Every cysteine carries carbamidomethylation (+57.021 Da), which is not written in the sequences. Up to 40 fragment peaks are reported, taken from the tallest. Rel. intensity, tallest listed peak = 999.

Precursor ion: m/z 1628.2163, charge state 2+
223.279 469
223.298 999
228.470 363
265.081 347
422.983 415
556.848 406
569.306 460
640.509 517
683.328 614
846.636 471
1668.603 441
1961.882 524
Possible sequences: {"MNNVDSYM[+15.9949]NLILTDAEEFNGADVMANYGK": "30%", "M[+15.9949]NNVDSYMNLILTDAEEFNGADVMANYGK": "20%"}
The fragments leave the site open.
Observed mass: 3254.418 Da
Ions assigned under the best match: 683.328 [y6]

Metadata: Material from Nitrososphaera viennensis EN76 was analysed. Experimental condition: strain: EN76; material: cells; treatment: copper limitation (TETA chelator); time: 13 days; extract: TRIzol protein extract. Enzymatic digestion was performed using trypsin. These spectra were measured on Q Exactive Plus. Charge deconvolution was applied to those fragments whose charge was readable.